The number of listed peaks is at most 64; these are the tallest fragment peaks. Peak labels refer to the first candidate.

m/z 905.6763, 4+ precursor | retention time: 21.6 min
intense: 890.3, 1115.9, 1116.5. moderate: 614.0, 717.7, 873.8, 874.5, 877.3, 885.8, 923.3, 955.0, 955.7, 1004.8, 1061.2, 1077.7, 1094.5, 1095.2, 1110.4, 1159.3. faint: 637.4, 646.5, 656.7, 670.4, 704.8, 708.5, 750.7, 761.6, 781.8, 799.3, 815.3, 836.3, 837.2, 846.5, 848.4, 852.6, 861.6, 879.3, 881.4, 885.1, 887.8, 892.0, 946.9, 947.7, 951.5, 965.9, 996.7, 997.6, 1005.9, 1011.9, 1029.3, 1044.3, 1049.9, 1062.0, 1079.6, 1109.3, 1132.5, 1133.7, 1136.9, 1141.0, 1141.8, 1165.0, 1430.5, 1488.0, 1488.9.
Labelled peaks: y5 = 646.5; y17(2+) = 955.0; y18(2+) = 1004.8; y19(2+) = 1061.2; b8 = 951.5; b9 = 1079.6; b15(2+) = 892.0; b18(2+) = 1094.5; b29(3+) = 1115.9
Proposed peptide: DVMQNHLLQM(+15.99)LC(+57.02)LVAM(+15.99)EKPASTNSDDVRDEK
Match confidence: fair, 80%
Next best: DVM(+15.99)QNHLLQMLC(+57.02)LVAM(+15.99)EKPASTNSDDVRDEK [speculative, 20%]
Localization is not certain.
Taxon: Homo sapiens

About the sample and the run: The sample was obtained from Homo sapiens. The sample: strain: HEK293T; material: Flag-immunopurified G6PD from cells; genotype: G6PD site-specific acetyl-lysine K89; extract: in-gel trypsin digest of G6PD band. enzyme=trypsin. Instrument used: LTQ Orbitrap. Fragmentation used: CID. Low-resolution MS/MS; allow 0.5 m/z on fragment masses.